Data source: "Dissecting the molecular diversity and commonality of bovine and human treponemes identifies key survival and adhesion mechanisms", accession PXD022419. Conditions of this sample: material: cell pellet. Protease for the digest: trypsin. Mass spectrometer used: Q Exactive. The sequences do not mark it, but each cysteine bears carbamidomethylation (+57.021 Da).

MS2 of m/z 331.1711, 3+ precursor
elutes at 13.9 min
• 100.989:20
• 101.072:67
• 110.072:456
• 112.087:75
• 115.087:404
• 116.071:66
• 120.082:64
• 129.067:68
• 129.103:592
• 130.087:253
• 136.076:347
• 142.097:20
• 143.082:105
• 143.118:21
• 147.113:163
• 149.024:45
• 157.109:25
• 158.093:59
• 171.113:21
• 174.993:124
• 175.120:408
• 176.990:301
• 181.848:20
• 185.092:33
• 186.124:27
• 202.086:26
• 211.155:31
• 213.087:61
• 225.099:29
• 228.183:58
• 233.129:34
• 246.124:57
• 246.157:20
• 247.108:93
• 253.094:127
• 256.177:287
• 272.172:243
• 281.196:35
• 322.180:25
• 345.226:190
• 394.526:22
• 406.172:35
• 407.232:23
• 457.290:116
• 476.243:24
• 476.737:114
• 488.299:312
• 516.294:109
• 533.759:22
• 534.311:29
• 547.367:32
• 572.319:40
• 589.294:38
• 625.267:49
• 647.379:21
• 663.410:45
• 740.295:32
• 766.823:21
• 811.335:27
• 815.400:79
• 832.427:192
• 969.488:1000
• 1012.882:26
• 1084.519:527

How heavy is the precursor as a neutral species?
990.491 Da, found by subtracting 1.00728 from the m/z and multiplying the difference by 3.

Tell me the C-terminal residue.
Arginine (R).

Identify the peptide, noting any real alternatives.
{"QYGADGKPR": "high, 99%"}

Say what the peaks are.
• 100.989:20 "unknown"
• 101.072:67 "a(1)"
• 110.072:456 "unknown"
• 112.087:75 "imm. R-NH3"
• 115.087:404 "unknown"
• 116.071:66 "unknown"
• 120.082:64 "unknown"
• 129.067:68 "unknown"
• 129.103:592 "unknown"
• 130.087:253 "unknown"
• 136.076:347 "imm. Y"
• 142.097:20 "unknown"
• 143.082:105 "unknown"
• 143.118:21 "unknown"
• 147.113:163 "unknown"
• 149.024:45 "unknown"
• 157.109:25 "y(1)-H2O"
• 158.093:59 "y(1)-NH3"
• 171.113:21 "unknown"
• 174.993:124 "unknown"
• 175.120:408 "y(1)"
• 176.990:301 "unknown"
• 181.848:20 "unknown"
• 185.092:33 "unknown"
• 186.124:27 "unknown"
• 202.086:26 "unknown"
• 211.155:31 "unknown"
• 213.087:61 "unknown"
• 225.099:29 "unknown"
• 228.183:58 "unknown"
• 233.129:34 "unknown"
• 246.124:57 "unknown"
• 246.157:20 "unknown"
• 247.108:93 "unknown"
• 253.094:127 "unknown"
• 256.177:287 "unknown"
• 272.172:243 "y(2)"
• 281.196:35 "unknown"
• 322.180:25 "y(6)++"
• 345.226:190 "unknown"
• 394.526:22 "unknown"
• 406.172:35 "unknown"
• 407.232:23 "unknown"
• 457.290:116 "y(4)"
• 476.243:24 "unknown"
• 476.737:114 "unknown"
• 488.299:312 "unknown"
• 516.294:109 "unknown"
• 533.759:22 "unknown"
• 534.311:29 "unknown"
• 547.367:32 "unknown"
• 572.319:40 "y(5)"
• 589.294:38 "unknown"
• 625.267:49 "unknown"
• 647.379:21 "unknown"
• 663.410:45 "unknown"
• 740.295:32 "unknown"
• 766.823:21 "unknown"
• 811.335:27 "unknown"
• 815.400:79 "unknown"
• 832.427:192 "unknown"
• 969.488:1000 "unknown"
• 1012.882:26 "unknown"
• 1084.519:527 "unknown"

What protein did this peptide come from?
Uncharacterized protein (HMPREF9195_00170, A0AA87NSF9, Treponema medium), residues 159 to 167.

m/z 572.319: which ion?
m/z 572.319 is assigned as y(5), that is, the last 5 residues (DGKPR), charge 1+.